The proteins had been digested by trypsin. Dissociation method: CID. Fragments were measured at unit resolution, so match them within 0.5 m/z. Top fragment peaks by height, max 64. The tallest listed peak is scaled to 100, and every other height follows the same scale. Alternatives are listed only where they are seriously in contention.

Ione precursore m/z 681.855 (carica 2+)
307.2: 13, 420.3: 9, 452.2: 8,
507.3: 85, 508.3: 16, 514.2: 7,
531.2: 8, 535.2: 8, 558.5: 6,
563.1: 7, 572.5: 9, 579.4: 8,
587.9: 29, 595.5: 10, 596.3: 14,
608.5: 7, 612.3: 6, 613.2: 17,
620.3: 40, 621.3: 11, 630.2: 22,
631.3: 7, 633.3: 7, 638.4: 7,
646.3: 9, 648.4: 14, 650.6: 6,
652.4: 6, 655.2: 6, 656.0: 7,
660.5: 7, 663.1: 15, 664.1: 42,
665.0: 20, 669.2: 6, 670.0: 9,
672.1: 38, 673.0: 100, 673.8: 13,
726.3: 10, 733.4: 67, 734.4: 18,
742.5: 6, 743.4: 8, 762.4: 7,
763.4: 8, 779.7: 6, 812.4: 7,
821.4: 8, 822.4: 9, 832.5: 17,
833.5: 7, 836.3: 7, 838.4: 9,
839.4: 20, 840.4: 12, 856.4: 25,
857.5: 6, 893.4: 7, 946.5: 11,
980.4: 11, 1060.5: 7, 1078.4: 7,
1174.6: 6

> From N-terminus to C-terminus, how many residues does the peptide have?
Residues: 12.

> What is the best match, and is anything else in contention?
STNNNVIISLC[+57.0215]K, 0.99

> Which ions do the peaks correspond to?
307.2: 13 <y2>, 420.3: 9 <y3>, 452.2: 8 <?>,
507.3: 85 <y4>, 508.3: 16 <y4 M+1>, 514.2: 7 <b5-NH3>,
531.2: 8 <b5>, 535.2: 8 <?>, 558.5: 6 <?>,
563.1: 7 <?>, 572.5: 9 <?>, 579.4: 8 <?>,
587.9: 29 <y10++>, 595.5: 10 <?>, 596.3: 14 <?>,
608.5: 7 <?>, 612.3: 6 <b6-H2O>, 613.2: 17 <b6-NH3>,
620.3: 40 <y5>, 621.3: 11 <y5 M+1>, 630.2: 22 <b6>,
631.3: 7 <b6 M+1>, 633.3: 7 <?>, 638.4: 7 <y11++>,
646.3: 9 <?>, 648.4: 14 <?>, 650.6: 6 <?>,
652.4: 6 <?>, 655.2: 6 <?>, 656.0: 7 <?>,
660.5: 7 <?>, 663.1: 15 <?>, 664.1: 42 <?>,
665.0: 20 <?>, 669.2: 6 <?>, 670.0: 9 <?>,
672.1: 38 <?>, 673.0: 100 <parent-H2O++>, 673.8: 13 <?>,
726.3: 10 <b7-NH3>, 733.4: 67 <y6>, 734.4: 18 <y6 M+1>,
742.5: 6 <?>, 743.4: 8 <b7>, 762.4: 7 <?>,
763.4: 8 <?>, 779.7: 6 <?>, 812.4: 7 <?>,
821.4: 8 <?>, 822.4: 9 <?>, 832.5: 17 <y7>,
833.5: 7 <y7 M+1>, 836.3: 7 <?>, 838.4: 9 <b8-H2O>,
839.4: 20 <b8-NH3>, 840.4: 12 <b8-NH3 M+1>, 856.4: 25 <b8>,
857.5: 6 <b8 M+1>, 893.4: 7 <?>, 946.5: 11 <y8>,
980.4: 11 <?>, 1060.5: 7 <y9>, 1078.4: 7 <?>,
1174.6: 6 <y10>

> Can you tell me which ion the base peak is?
For m/z 673.0, the assignment is parent-H2O++: the whole peptide after loss of water.

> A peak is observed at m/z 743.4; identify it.
The signal at m/z 743.4 corresponds to b7, namely the first 7 residues (STNNNVI), charge 1+.

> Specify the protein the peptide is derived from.
28S ribosomal protein S11, mitochondrial (A0A8W8HLG9), residues 81 to 92 (shared; other genes: 1).

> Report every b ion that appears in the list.
b5, b6, b7 and b8.